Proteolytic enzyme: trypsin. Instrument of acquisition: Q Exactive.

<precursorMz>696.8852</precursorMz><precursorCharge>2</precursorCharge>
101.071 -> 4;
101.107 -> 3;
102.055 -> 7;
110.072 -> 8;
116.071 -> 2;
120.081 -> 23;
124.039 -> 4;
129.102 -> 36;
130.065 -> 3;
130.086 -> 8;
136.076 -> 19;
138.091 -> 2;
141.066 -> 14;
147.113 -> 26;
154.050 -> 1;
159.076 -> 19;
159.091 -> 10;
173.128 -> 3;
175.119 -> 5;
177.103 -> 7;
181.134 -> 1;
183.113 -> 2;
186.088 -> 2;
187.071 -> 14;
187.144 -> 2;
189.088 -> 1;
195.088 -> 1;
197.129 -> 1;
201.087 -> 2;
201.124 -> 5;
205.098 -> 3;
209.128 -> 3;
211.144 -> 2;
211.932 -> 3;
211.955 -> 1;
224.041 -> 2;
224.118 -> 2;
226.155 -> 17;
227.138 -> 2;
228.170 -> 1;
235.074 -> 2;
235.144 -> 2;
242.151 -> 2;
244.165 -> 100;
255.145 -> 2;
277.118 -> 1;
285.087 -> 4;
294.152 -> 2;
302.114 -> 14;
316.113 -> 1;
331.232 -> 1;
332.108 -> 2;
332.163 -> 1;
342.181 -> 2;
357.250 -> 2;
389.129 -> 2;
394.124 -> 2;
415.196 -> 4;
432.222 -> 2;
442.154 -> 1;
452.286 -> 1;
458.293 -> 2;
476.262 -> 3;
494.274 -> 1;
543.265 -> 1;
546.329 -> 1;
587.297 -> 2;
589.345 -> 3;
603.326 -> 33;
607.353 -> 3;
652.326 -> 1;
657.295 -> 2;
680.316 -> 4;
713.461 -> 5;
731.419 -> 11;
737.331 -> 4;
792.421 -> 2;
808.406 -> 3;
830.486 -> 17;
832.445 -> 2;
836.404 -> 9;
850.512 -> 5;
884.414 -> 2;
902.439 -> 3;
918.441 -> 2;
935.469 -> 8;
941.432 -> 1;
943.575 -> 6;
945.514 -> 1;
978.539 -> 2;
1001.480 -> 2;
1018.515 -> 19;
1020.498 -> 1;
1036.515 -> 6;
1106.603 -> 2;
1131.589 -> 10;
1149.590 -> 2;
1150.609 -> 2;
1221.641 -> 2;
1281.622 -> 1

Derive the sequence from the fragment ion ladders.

The precursor is at m/z 696.8852, its charge is 2+, and its neutral mass is 1391.756 Da.

From the C-terminus, the y series, with water plus one proton (19.018) as its origin:
y1 147.113: +128.095 = K
y2 244.165: +97.052 = P
y3 357.250: +113.085 = L/I
y4 458.293: +101.043 = T
y? 713.461: +255.168 = a gap, perhaps R + V
y? 850.512: +137.051 = H
MH+ exceeds the last y ion by 542.25, corresponding to an unresolved gap

Series: b; read from: N-terminus; start: a proton (1.007):
b2 302.114: +301.107 = a gap, perhaps D + W
b3 415.196: +113.082 = L/I
b4 543.265: +128.069 = Q
b5 680.316: +137.051 = H
b6 737.331: +57.015 = G
b7 836.404: +99.073 = V
b8 935.469: +99.065 = V
b9 1036.515: +101.046 = T
b10 1149.590: +113.075 = L/I
Interval from the last b ion to the full peptide (MH+ less H2O): 225.16 = a gap, perhaps K + P

Combined: (301.107 Da)LQHGVVTLPK. These steps give only the mass of each gap. Any L could be I.

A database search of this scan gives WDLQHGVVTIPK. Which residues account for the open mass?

WD weighs 301.106, for the gap of 301.107.
Total: 1391.756 Da calculated, 1391.756 Da from the precursor.

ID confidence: very strong
Assignments:
147.11	y1
244.17	y2
357.25	y3
458.29	y4
713.46	y7
850.51	y8
546.33	y10++
302.11	b2
415.20	b3
543.27	b4
680.32	b5
737.33	b6
836.40	b7
935.47	b8
1036.52	b9
1149.59	b10
129.10	y1-H2O
130.09	y1-NH3
226.16	y2-H2O
227.14	y2-NH3
918.44	b8-NH3
1018.52	b9-H2O
1131.59	b10-H2O
808.41	a7
173.13	int(VT-CO)
183.11	int(VT-H2O)
195.09	int(HG)
201.12	int(VT)
211.14	int(IP)
242.15	int(LQ)
101.07	Q immonium
101.11	K immonium
110.07	H immonium
159.09	W immonium